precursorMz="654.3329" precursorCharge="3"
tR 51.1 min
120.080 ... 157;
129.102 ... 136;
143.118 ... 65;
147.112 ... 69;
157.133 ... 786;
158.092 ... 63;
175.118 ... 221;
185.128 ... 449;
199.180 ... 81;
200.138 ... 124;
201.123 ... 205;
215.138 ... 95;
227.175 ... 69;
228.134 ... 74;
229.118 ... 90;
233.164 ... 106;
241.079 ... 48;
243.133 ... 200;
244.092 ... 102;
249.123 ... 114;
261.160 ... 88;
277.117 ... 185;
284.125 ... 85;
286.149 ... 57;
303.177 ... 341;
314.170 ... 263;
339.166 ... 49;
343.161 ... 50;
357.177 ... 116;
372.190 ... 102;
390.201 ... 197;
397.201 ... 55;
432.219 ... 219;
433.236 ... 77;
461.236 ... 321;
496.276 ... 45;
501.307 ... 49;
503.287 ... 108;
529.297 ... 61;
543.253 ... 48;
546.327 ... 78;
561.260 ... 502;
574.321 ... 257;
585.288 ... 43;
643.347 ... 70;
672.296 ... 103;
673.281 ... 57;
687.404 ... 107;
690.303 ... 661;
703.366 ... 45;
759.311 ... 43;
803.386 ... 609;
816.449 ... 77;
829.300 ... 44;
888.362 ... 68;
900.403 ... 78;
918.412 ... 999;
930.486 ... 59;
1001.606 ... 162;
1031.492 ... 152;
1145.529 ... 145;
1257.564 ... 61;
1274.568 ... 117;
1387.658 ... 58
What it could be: {"AIEFLLENIDLEEEQR": 0.99}
Modified residues: none
Formula: C86H137N21O31
Calculated monoisotopic mass: 1959.9789 Da
Error: -1.1 ppm
Matched intensity: 89%
Bonds covered: 14 of 15
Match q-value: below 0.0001
Order not shown by the fragments: A1-I2
Identified fragments:
* 120.080 = imm F
* 157.133 = a2
* 158.092 = y1-NH3
* 175.118 = y1
* 185.128 = b2
* 199.180 = int LL-CO
* 200.138 = int NI-CO
* 201.123 = int ID-CO
* 215.138 = int IE-CO
* 227.175 = int LL
* 228.134 = int NI
* 229.118 = int ID
* 233.164 = int FL-CO
* 243.133 = int IE
* 244.092 = int EN
* 249.123 = int EF-CO
* 261.160 = int FL
* 277.117 = int EF
* 286.149 = y2-NH3
* 303.177 = y2
* 314.170 = b3
* 339.166 = int LEN-H2O
* 343.161 = int NID
* 357.177 = int LEN
* 372.190 = int IEF-H2O
* 390.201 = int IEF
* 432.219 = y3
* 461.236 = b4
* 503.287 = int IEFL
* 543.253 = y4-H2O
* 546.327 = a5
* 561.260 = y4
* 574.321 = b5
* 672.296 = y5-H2O
* 673.281 = y5-NH3
* 687.404 = b6
* 690.303 = y5
* 803.386 = y6
* 816.449 = b7
* 900.403 = y7-H2O
* 918.412 = y7
* 930.486 = b8
* 1031.492 = y8
* 1145.529 = y9
* 1257.564 = y10-NH3
* 1274.568 = y10
* 1387.658 = y11

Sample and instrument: enzyme=trypsin. The mass spectrometer used was Orbitrap Exploris 480, with HCD as the fragmentation method.